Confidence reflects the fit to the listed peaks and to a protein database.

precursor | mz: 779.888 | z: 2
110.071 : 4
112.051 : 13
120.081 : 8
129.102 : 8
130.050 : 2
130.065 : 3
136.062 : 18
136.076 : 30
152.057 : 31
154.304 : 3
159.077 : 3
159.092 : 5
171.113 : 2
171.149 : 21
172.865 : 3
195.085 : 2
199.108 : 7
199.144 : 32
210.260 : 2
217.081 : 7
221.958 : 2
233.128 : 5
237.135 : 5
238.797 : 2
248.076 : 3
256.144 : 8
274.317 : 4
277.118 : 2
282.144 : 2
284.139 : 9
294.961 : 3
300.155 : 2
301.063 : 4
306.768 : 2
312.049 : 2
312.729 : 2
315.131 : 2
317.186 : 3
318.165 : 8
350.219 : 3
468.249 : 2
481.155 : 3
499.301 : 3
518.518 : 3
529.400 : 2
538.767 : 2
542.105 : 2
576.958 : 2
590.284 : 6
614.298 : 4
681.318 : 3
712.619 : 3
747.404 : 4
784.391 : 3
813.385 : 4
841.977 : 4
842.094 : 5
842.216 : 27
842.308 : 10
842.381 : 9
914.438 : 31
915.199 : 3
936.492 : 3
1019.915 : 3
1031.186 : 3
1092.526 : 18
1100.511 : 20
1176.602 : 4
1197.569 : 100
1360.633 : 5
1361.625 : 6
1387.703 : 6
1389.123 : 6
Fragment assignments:
y6: 813.385
y7 +T: 914.438
y8 +W: 1100.511
y9 +P: 1197.569
y10 +Y: 1360.633
b2 +VV: 199.144
y2-H2O: 217.081
y9-H2O++: 590.284
a2: 171.149
PW-CO internal: 256.144
FE internal: 277.118
PW internal: 284.139
imm(F): 120.081
imm(Y): 136.076
imm(W): 159.092
y10 isotope: 1361.625
Assignment: VVYPWTQRFFES [0.90]
Modified residues: none
Explained intensity: 50%
Order not shown by the fragments: Q7-S12

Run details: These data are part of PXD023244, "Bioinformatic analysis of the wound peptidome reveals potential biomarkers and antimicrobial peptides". organism=Homo sapiens. No protease digestion was performed before the peptides were measured.